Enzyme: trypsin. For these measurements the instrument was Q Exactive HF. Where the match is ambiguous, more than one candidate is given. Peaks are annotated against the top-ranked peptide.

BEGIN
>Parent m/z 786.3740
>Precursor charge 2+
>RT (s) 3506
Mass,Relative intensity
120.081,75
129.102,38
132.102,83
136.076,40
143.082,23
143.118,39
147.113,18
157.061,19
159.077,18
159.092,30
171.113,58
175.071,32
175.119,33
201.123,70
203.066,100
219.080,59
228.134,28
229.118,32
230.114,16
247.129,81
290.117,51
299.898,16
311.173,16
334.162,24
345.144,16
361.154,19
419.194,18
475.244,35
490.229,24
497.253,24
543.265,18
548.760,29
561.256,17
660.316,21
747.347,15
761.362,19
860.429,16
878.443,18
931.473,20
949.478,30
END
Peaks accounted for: 132.102 -> y1, 136.076 -> immonium Y, 143.082 -> int. AA, 143.118 -> a2, 159.077 -> int. GT, 159.092 -> immonium W, 171.113 -> b2, 175.071 -> int. SD-CO, 201.123 -> int. SL, 203.066 -> int. SD, 219.080 -> int. AM(ox), 228.134 -> b3, 229.118 -> y2-H2O, 230.114 -> int. AGT, 247.129 -> y2, 290.117 -> int. AM(ox)A, 311.173 -> b4-H2O, 334.162 -> y3, 361.154 -> int. AM(ox)AA, 419.194 -> int. SLAM(ox), 497.253 -> b5-H2O, 660.316 -> b6-H2O, 747.347 -> b7-H2O, 860.429 -> b8-H2O, 878.443 -> b8, 931.473 -> b9-H2O, 949.478 -> b9
Top hit: VAGTWYSLAM(ox)AASDI 0.99
Modifications: oxidation on M10
Molecular formula: C70H106N16O23S
Calculated mass: 1570.7337 Da
Order not shown by the fragments: V1-A2, T4-L8, M10-A12